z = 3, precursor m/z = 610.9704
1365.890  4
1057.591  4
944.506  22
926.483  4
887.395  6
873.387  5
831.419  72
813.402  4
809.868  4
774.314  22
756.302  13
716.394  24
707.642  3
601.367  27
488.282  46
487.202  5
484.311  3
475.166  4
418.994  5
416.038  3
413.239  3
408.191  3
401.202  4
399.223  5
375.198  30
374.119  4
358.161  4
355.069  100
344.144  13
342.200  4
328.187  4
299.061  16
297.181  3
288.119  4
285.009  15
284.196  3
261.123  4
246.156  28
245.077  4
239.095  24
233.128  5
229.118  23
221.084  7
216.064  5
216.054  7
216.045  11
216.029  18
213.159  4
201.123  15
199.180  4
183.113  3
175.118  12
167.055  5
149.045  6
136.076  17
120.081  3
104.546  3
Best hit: IDEETGEILDDLIEAR
How sure: 99%
Lower-ranked matches: none found
Elemental formula: C77H127N19O32 | Precursor error: -0.0 ppm | From protein: DNA-directed RNA polymerase subunit beta (rpoB, B9L7J6) | Measured neutral mass: 1829.889 Da
Peak assignments: y1 = 175.118; y2 = 246.156; y3 = 375.198; y4 = 488.282; y5 = 601.367; y6 = 716.394; y7 = 831.419; y8 = 944.506; y9 = 1057.591; b2 = 229.118; b3 = 358.161; b4 = 487.202; b7 = 774.314; b8 = 887.395; y7-H2O = 813.402; y8-H2O = 926.483; b7-H2O = 756.302; a2 = 201.123; int. DE = 245.077; int. ETG = 288.119; int. ILD = 342.200; int. LDD = 344.144; int. DEE = 374.119; int. TGEI = 401.202; int. GEIL = 413.239; int. DEET = 475.166

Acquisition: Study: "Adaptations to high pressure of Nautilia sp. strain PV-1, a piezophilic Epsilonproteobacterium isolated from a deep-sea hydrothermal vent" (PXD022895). Source organism: Nautilia sp. PV-1. Experimental condition: strain: PV-1; material: cells; genome: NZ_CP026530. Cleavage enzyme: trypsin. Mass spectrometer: Q Exactive HF.